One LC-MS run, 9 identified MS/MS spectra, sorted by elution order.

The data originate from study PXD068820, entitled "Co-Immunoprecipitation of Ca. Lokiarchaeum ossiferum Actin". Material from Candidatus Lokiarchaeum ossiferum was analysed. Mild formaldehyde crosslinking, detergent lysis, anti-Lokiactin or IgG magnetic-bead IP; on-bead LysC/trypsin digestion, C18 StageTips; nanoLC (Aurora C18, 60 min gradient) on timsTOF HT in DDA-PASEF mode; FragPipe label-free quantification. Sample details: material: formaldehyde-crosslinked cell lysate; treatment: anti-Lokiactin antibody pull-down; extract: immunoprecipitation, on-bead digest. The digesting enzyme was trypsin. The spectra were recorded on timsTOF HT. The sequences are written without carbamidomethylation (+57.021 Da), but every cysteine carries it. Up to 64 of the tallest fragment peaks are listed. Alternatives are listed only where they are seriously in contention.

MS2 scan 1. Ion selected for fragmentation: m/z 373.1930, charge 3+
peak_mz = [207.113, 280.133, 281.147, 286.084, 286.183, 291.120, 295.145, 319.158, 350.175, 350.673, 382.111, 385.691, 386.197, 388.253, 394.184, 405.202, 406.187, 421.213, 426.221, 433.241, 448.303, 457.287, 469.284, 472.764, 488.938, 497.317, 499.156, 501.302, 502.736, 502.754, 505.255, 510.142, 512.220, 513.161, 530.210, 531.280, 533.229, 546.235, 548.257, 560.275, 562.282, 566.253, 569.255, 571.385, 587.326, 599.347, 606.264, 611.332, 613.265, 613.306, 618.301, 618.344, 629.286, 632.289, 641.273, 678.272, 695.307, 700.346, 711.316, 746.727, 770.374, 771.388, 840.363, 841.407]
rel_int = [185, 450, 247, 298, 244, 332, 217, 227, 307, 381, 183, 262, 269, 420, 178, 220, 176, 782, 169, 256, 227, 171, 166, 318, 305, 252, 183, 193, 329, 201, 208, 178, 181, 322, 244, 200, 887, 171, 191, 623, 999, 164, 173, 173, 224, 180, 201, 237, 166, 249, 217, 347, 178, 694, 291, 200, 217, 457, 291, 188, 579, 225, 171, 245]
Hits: {"LYAAHNTAEK": "high, 98%"}
Modified residues: none
Chemical formula: C49H76N14O16
Mass error: +0.7 ppm
Order not shown by the fragments: N6-T7, A8-K10
Fragment annotation:
350.175: y6²⁺
385.691: y7²⁺
386.197: b7²⁺
394.184: internal AAHN
421.213: y8²⁺
502.736: y9²⁺
562.282: y5
770.374: y7
771.388: b7
841.407: y8

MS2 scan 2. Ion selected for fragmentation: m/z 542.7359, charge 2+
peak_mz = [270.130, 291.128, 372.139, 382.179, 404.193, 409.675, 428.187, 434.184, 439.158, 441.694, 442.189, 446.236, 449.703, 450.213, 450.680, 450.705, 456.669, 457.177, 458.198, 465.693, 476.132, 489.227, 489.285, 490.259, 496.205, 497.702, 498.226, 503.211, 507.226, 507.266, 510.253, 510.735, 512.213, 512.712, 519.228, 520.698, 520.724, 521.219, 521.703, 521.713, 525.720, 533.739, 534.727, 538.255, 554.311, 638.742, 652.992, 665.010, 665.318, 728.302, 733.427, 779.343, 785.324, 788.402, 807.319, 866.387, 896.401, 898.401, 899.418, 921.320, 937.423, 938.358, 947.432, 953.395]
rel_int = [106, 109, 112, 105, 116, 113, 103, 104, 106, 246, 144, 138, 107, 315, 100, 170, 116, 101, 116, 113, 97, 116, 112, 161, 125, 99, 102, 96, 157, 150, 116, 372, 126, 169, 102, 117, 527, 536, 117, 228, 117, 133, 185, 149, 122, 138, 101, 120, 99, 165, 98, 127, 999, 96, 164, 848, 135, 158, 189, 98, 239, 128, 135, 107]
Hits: {"M[Oxidation]ASNQMQMK": "high, 99%"}
Modified residues: oxidation on M1
Chemical formula: C41H73N13O15S3
Mass error: +5.6 ppm
Order not shown by the fragments: Q5-Q7
Fragment annotation:
510.735: p-CH4SO²⁺
665.318: y5
779.343: y6
807.319: b7
866.387: y7
921.320: b8-NH3
937.423: y8
938.358: b8

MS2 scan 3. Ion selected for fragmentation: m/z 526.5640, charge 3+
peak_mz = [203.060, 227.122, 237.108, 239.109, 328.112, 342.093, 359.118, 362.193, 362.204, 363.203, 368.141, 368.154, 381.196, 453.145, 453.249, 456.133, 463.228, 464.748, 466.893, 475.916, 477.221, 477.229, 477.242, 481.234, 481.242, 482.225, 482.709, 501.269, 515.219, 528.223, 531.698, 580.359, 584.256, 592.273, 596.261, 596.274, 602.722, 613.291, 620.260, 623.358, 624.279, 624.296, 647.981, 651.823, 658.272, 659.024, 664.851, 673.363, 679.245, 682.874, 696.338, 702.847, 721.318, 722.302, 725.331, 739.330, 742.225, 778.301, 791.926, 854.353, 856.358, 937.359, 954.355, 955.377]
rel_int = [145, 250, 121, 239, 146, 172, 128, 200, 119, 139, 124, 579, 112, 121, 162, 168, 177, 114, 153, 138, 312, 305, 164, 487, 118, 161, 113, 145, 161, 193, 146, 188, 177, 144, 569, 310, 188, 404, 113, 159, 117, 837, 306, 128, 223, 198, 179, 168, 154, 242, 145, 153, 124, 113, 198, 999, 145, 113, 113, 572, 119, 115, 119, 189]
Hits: {"THEIDQDDFDSQK": "high, 99%"}
Modified residues: none
Chemical formula: C65H96N18O28
Mass error: +3.8 ppm
Order not shown by the fragments: T1-E3, S11-K13
Fragment annotation:
359.118: internal DQD
362.204: y3
368.154: b3
463.228: b4-H2O
477.229: y4
481.242: b4
482.709: y8-H2O²⁺
596.261: b5
624.296: y5
721.318: y6-H2O
722.302: y6-NH3
739.330: y6
854.353: y7
937.359: b8-NH3

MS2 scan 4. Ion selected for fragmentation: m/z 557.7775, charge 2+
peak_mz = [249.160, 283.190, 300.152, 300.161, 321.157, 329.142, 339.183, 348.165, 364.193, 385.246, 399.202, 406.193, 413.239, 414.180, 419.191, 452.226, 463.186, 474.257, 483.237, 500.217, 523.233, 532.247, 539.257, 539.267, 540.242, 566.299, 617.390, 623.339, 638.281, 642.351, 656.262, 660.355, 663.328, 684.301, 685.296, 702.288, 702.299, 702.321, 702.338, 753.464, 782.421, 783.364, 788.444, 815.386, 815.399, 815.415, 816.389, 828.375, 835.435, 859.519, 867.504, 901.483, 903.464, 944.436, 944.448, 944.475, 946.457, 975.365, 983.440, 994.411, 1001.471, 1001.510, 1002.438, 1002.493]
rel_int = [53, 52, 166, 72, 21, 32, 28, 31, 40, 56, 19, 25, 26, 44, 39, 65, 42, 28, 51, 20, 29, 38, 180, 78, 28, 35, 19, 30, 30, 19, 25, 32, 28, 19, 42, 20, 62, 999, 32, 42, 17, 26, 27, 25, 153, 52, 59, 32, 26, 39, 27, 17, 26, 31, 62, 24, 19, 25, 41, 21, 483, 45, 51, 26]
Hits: {"IGEIYSNYR": "high, 99%"}
Modified residues: none
Chemical formula: C50H75N13O16
Mass error: -4.5 ppm
Order not shown by the fragments: N7-R9
Fragment annotation:
300.152: b3
321.157: y2-NH3
385.246: a4
399.202: y6-H2O²⁺
413.239: b4
452.226: y3
539.257: y4
663.328: b6
684.301: y5-H2O
685.296: y5-NH3
702.321: y5
815.399: y6
944.448: y7
1001.471: y8

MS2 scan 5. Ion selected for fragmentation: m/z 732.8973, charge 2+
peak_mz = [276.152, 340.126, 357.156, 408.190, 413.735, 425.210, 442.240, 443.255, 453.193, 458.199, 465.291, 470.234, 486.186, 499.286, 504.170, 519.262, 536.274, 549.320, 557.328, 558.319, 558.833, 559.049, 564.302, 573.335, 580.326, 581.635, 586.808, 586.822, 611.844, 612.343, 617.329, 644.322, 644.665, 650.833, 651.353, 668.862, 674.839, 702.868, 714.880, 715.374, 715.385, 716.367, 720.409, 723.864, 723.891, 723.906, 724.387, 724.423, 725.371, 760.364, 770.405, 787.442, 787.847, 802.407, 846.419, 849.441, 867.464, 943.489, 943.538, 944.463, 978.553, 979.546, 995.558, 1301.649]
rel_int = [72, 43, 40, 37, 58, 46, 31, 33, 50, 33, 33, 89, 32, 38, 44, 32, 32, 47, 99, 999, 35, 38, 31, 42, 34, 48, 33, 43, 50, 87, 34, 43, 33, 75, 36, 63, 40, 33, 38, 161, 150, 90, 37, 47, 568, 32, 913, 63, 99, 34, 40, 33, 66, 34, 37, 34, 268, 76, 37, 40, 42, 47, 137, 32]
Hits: {"QNNIKPTFVFEK": "high, 99%"}
Modified residues: none
Chemical formula: C68H105N17O19
Mass error: +1.9 ppm
Order not shown by the fragments: T7-F8, V9-F10, E11-K12
Fragment annotation:
276.152: y2
340.126: b3-NH3
357.156: b3
442.240: a4
470.234: b4
580.326: b5-H2O
586.808: b10-NH3²⁺
611.844: y10²⁺
650.833: b11-H2O²⁺
651.353: y5-H2O
668.862: y11²⁺
723.891: p-H2O²⁺
724.387: p-NH3²⁺
770.405: y6
849.441: y7-H2O
867.464: y7
943.489: b8
995.558: y8
1301.649: b11-NH3

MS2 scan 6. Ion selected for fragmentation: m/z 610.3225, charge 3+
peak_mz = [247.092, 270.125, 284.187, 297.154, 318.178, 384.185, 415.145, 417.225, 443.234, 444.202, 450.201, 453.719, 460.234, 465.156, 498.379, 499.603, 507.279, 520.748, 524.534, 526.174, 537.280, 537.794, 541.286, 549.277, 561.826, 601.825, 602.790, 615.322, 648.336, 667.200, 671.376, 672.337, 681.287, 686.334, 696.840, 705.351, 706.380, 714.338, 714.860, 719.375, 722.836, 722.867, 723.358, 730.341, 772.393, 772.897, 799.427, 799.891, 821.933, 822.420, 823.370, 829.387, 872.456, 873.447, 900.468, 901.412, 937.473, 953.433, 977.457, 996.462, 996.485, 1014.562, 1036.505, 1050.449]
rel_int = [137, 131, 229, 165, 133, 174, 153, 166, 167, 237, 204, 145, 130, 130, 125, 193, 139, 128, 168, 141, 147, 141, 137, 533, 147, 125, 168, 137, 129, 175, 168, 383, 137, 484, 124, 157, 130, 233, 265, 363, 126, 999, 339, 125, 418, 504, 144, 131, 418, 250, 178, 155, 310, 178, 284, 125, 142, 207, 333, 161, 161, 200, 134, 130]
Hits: {"SVVVTNSELTLHYNPR": "high, 99%"}
Modified residues: none
Chemical formula: C80H129N23O26
Mass error: -1.2 ppm
Order not shown by the fragments: S1-V2, S7-E8, Y13-R16
Fragment annotation:
507.279: y8²⁺
549.277: y4
615.322: y10²⁺
672.337: y11²⁺
686.334: y5
714.338: y12-NH3²⁺
722.867: y12²⁺
772.393: y13²⁺
772.897: y13²⁺ M+1
799.427: y6
821.933: y14²⁺
900.468: y7

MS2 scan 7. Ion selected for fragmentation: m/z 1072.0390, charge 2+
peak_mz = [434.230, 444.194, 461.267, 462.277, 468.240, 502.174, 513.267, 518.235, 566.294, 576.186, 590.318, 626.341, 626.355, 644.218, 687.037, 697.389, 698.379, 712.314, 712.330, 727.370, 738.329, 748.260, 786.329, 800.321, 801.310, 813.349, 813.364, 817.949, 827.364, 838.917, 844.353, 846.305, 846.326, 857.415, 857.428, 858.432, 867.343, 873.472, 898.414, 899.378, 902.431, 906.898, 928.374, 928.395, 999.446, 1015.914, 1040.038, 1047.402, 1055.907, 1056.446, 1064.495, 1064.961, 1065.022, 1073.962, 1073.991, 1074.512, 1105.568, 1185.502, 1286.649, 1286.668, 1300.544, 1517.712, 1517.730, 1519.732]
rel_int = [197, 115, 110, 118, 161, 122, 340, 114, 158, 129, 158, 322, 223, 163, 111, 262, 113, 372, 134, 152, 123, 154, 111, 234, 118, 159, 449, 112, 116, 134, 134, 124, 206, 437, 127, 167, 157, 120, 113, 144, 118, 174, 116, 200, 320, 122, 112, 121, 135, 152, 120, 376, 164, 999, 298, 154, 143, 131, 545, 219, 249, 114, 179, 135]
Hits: {"ALGGDVIACPADVTNVEQVSK": "fairly high, 90%"}
Modified residues: only the fixed ones
Chemical formula: C90H151N25O33S
Mass error: +0.4 ppm
Order not shown by the fragments: A1-V6, P10-V16, Q18-K21
Fragment annotation:
461.267: y4
513.267: b6
590.318: y5
626.355: b7
697.389: b8
857.415: b9
1286.649: y12
1517.730: y14

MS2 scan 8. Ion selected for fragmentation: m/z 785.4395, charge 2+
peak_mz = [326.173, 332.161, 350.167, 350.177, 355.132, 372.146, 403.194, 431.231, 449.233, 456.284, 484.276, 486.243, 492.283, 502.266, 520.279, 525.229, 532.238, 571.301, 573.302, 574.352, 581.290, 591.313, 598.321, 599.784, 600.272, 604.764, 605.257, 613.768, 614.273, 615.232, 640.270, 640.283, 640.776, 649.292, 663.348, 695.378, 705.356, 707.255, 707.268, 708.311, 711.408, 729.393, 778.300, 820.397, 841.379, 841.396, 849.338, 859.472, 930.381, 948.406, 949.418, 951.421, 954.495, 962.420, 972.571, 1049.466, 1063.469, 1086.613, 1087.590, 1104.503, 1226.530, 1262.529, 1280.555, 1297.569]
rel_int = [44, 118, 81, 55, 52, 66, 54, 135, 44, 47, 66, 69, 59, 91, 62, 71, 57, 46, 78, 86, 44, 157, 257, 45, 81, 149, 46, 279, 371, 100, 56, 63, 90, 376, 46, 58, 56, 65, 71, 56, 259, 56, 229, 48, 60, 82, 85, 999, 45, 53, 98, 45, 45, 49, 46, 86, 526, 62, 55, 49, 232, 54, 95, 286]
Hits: {"LIQENIPGMGISVAK": "fairly high, 90%"}
Modified residues: none
Chemical formula: C69H120N18O21S
Mass error: +3.1 ppm
Order not shown by the fragments: L1-E4, P7-M9, G10-K15
Fragment annotation:
456.284: a4
484.276: b4
574.352: y6
581.290: b5-NH3
598.321: b5
663.348: y13-H2O²⁺
711.408: b6
859.472: y9
972.571: y10
1086.613: y11

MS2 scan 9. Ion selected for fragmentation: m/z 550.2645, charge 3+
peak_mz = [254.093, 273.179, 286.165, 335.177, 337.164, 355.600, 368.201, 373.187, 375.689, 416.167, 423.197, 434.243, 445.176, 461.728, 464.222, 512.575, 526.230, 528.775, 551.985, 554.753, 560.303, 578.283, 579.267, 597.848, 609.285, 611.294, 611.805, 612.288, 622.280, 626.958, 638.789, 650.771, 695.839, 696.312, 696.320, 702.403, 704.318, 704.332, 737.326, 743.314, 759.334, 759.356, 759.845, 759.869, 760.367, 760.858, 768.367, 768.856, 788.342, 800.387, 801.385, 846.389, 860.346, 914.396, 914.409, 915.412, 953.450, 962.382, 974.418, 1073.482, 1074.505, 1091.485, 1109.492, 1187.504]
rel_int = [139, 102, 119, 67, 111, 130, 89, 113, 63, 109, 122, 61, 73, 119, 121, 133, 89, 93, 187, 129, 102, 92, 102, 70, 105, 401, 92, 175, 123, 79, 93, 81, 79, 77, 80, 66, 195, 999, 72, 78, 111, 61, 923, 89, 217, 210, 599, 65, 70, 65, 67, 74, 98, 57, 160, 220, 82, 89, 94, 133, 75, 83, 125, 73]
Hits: {"IQWLGHDSFMVMGK": "fairly high, 90%"}
Modified residues: none
Chemical formula: C75H113N19O19S2
Mass error: -11.2 ppm
Order not shown by the fragments: D7-M10, M12-K14
Fragment annotation:
335.177: y3
368.201: b6²⁺
423.197: internal LGHD
434.243: y4
512.575: y13³⁺
526.230: y9²⁺
554.753: y10²⁺
611.294: y11²⁺
704.332: y12²⁺
759.356: y13-H2O²⁺
759.845: y13-NH3²⁺
768.367: y13²⁺
914.409: y8
1091.485: y10-NH3